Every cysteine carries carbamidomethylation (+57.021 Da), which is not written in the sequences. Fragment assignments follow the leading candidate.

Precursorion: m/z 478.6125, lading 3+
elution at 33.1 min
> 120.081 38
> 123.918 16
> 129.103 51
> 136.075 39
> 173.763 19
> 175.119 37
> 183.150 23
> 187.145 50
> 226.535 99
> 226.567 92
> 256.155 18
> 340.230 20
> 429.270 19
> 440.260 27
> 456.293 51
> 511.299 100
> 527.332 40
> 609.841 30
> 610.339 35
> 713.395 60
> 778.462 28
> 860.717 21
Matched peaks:
175.119	y1
456.293	y4
527.332	y5
713.395	y7
440.260	b4
511.299	b5
256.155	b5^2
778.462	b8
First choice: RPSVAPIGEAPIAR
Estimated confidence: 0.99
Chemical formula: C63H108N20O18; Calculated mass: 1432.8150 Da; Share of listed intensity explained: 39%; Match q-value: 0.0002; Precursor neutral mass: 1432.816 Da; Residues whose order the peaks leave open: R1-V4, P6-I7, P11-A13

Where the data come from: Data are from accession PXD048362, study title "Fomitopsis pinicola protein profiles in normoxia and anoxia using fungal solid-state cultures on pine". The sample material stems from Fomitopsis pinicola. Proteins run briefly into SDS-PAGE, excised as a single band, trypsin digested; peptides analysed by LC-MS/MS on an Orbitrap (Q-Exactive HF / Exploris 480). Proteins were cut into peptides with trypsin. The instrument used was Orbitrap Exploris 480.